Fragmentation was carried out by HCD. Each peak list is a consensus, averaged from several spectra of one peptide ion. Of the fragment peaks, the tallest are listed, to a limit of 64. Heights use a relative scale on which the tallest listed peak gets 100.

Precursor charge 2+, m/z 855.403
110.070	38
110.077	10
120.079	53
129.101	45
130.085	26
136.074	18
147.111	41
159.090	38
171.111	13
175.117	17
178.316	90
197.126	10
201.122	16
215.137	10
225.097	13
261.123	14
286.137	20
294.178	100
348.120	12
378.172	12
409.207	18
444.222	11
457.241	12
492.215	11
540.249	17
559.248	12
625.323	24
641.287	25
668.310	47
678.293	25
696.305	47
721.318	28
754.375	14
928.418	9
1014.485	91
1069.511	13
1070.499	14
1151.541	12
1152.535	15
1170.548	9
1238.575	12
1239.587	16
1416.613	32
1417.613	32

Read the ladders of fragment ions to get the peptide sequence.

Precursor m/z 855.403, charge 2+, neutral mass 1708.791 Da.

Reading from the C-terminal end, the y series starts at water plus a proton (19.018):
y1 147.111: +128.093 = K
y2 294.178: +147.067 = F
y3 409.207: +115.029 = D
y4 540.249: +131.042 = M
y5 641.287: +101.038 = T
y6 754.375: +113.088 = L/I
y8 1014.485: +260.110 = a gap that fits L/I + M(+15.99), or P + Y (order open)
y9 1151.541: +137.056 = H
y10 1238.575: +87.034 = S
End of the y ladder to MH+: 471.22 = an unread stretch

b ladder, starting at 1.007 for a proton, read from the N-terminus:
b2 171.111: +170.104 = a gap that fits A + V, or G + L/I (order open)
b3 286.137: +115.026 = D
b5 559.248: +273.111 = a gap that fits S + W (order open)
b6 696.305: +137.057 = H
b? 1069.511: +373.206 = an unread stretch
b? 1170.548: +101.037 = T
b? 1416.613: +246.065 = a gap that fits D + M (order open)
End of the b ladder to MH+ - H2O: 275.18 = a gap that fits F + K (order open)

The complement of y 1238.575 lies 186.09 from b 286.137: W

Partial sequence: {170.104}DWSH{260.110}LTMDFK. Read L as L or I.

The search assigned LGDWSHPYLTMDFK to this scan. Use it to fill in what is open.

LG accounts for the 170.104 gap (calc. 170.106).
PY accounts for the 260.110 gap (calc. 260.116).
The whole peptide comes to 1708.792 Da, against 1708.791 measured.

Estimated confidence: 99%
Labelled peaks: 147.111 = y1, 294.178 = y2, 409.207 = y3, 540.249 = y4, 641.287 = y5, 754.375 = y6, 1014.485 = y8, 1151.541 = y9, 1238.575 = y10, 171.111 = b2, 286.137 = b3, 559.248 = b5, 696.305 = b6, 1069.511 = b9, 1170.548 = b10, 1416.613 = b12, 129.101 = y1-H2O, 130.085 = y1-NH3, 678.293 = b6-H2O, 1152.535 = b10-H2O, 668.310 = a6, 197.126 = int LT-H2O, 215.137 = int LT, 225.097 = int SH, 261.123 = int PY, 348.120 = int TMD, 721.318 = int PYLTMD, 110.070 = H immonium, 120.079 = F immonium, 136.074 = Y immonium, 159.090 = W immonium, 1070.499 = b9 13C, 1239.587 = y10 13C, 1417.613 = b12 13C